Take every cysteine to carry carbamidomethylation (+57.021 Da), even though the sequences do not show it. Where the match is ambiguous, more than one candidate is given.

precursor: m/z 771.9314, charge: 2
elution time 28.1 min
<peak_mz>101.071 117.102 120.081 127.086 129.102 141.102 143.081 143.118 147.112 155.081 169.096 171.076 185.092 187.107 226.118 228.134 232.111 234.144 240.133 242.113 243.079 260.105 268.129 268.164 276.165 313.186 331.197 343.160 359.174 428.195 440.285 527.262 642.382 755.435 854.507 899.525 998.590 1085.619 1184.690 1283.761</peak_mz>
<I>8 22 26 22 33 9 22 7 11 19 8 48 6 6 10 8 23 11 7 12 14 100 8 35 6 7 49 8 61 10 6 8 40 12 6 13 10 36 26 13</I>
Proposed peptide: VCVVSVEKPTLPSK
How sure: 99%
Mods: only the fixed ones
Molecular formula: C68H119N17O21S
Calculated mass: 1541.8487 Da
Error: -0.3 ppm
Bond coverage: 9 of 13
From protein: DNA-directed RNA polymerase, mitochondrial (POLRMT, O00411)
Protein's organism: Homo sapiens
Stretches of unproven order: V1-C2, E7-K8, P9-L11
Peaks accounted for:
b2	260.105
b3	359.174
y3	331.197
y6	642.382
y10	1085.619
y1-H2O	129.102
y11	1184.690
a2	232.111
y12	1283.761
y8	899.525
y2	234.144
y1	147.112
y9	998.590
int. VS-H2O	169.096
b5-H2O	527.262
y3-H2O	313.186
int. KPTL	440.285
int. PS	185.092
int. VS	187.107

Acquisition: The sample was prepared from Homo sapiens. The sample: run type: fraction series; strain: MHCC97H; material: cells; health: hepatocellular carcinoma; method: Q Exactive, data-dependent LC-MS/MS. Fragmentation used: HCD.